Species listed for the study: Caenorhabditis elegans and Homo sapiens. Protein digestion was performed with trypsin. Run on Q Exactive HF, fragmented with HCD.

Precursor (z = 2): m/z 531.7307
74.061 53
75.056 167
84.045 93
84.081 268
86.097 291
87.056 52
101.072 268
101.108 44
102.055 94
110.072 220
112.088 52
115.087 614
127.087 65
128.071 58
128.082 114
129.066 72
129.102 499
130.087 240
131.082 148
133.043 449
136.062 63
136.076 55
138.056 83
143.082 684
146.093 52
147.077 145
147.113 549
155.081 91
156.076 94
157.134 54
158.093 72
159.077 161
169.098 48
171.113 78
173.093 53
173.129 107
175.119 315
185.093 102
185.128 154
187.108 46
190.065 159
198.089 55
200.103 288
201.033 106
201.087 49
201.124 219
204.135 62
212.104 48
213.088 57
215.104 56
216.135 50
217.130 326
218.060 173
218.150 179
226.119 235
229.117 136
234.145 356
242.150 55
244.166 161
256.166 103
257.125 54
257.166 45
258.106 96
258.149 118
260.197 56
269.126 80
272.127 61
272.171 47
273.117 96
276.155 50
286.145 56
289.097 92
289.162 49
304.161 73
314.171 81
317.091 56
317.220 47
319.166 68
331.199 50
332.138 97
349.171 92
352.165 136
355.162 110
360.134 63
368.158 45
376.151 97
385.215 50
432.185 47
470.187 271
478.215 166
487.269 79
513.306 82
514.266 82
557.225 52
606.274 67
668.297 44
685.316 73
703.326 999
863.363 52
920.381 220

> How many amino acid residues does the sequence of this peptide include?
It contains 10 residues.

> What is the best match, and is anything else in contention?
AAGC[Carbamidomethyl]PQEDSK (almost certain, 99%)

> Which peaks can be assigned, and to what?
m/z 84.045: imm(E-18)
m/z 84.081: imm(K-17)
m/z 101.072: imm(Q)
m/z 101.108: imm(K)
m/z 102.055: imm(E)
m/z 115.087: a2
m/z 129.102: y1-18
m/z 130.087: y1-17
m/z 133.043: imm(C(cam))
m/z 143.082: b2
m/z 147.113: y1
m/z 200.103: b3
m/z 216.135: y2-18
m/z 234.145: y2
m/z 289.097: internal AGC[Carbamidomethyl]
m/z 332.138: a4
m/z 349.171: y3
m/z 352.165: y6(2+)
m/z 355.162: internal PQE
m/z 360.134: b4
m/z 432.185: y7(2+)
m/z 470.187: internal PQED
m/z 478.215: y4
m/z 557.225: internal PQEDS
m/z 606.274: y5
m/z 685.316: y6-18
m/z 703.326: y6
m/z 863.363: y7
m/z 920.381: y8